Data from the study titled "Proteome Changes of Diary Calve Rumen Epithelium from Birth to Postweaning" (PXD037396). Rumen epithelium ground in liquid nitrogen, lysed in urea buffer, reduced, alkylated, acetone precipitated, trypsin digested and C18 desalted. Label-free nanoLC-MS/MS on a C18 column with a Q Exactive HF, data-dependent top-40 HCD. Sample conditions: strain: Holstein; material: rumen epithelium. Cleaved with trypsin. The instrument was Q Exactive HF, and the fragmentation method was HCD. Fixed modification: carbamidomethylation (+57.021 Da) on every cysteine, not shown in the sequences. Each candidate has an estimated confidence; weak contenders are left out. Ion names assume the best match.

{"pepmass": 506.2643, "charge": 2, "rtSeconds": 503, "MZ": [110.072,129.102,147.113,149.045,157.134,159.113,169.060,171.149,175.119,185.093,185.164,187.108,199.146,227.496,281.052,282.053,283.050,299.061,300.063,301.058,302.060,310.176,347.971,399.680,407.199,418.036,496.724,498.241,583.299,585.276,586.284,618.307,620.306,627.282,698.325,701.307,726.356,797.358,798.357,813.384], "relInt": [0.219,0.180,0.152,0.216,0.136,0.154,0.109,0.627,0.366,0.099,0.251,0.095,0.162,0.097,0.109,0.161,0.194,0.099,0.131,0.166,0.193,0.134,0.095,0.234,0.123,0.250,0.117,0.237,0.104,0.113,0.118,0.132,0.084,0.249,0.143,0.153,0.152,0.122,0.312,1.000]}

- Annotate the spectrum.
  175.119 (y1), 498.241 (y4), 627.282 (y5), 726.356 (y6), 813.384 (y7), 407.199 (y7++), 199.146 (b2), 171.149 (a2), 159.113 (internal-VS-CO), 187.108 (internal-VS), 110.072 (H immonium)

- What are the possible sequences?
  VVSVEGHER
Confidence in the match: confident

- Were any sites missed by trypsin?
  None were missed.

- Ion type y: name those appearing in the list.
  y1, y4, y5, y6 and y7.

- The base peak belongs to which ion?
  m/z 813.384 represents y7, namely the last 7 residues (SVEGHER), charge 1+.